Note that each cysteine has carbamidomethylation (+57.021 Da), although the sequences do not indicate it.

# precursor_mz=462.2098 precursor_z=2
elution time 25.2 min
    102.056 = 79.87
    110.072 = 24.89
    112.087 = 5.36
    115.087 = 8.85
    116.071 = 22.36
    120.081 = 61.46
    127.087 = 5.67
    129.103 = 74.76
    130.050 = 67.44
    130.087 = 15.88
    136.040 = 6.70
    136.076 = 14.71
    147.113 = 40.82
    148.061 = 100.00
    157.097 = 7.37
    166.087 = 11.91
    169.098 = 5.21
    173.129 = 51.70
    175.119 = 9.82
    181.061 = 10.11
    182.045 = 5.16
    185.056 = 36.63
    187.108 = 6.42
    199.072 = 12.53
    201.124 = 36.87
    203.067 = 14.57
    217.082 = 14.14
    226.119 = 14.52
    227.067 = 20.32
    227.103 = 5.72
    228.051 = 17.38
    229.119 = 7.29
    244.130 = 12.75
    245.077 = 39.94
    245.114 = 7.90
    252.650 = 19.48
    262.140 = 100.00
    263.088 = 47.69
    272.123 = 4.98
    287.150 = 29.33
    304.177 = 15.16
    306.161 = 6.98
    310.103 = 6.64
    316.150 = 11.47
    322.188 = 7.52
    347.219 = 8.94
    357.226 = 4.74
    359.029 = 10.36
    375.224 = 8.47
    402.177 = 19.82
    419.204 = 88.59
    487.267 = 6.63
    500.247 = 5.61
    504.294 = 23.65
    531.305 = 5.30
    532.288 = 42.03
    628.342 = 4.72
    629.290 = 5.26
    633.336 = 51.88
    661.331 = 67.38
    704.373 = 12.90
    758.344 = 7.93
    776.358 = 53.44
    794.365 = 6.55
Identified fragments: 102.056 = immonium E; 112.087 = immonium R-NH3; 120.081 = immonium F; 130.050 = y1-H2O; 148.061 = y1; 201.124 = internal DI-CO; 229.119 = internal DI; 245.077 = y2-H2O; 263.088 = y2; 287.150 = b2-NH3; 304.177 = b2; 402.177 = b3-NH3; 419.204 = b3; 504.294 = a4; 532.288 = b4; 633.336 = a5; 661.331 = b5; 758.344 = b6-H2O; 776.358 = b6
Leading candidate: FRDIEDE
Match confidence: 99%
Modified residues: none
Formula: C39H58N10O16
Calculated monoisotopic mass: 922.4032 Da
Precursor mass error: +2.0 ppm
Matched intensity: 54%
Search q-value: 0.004

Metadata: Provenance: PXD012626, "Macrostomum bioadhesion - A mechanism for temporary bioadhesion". Biological source: Macrostomum lignano. The sample: strain: DV1; material: tail tissue; extract: deglycosylated. The sample was digested using Lys-N. Data were collected with HCD fragmentation on Q Exactive.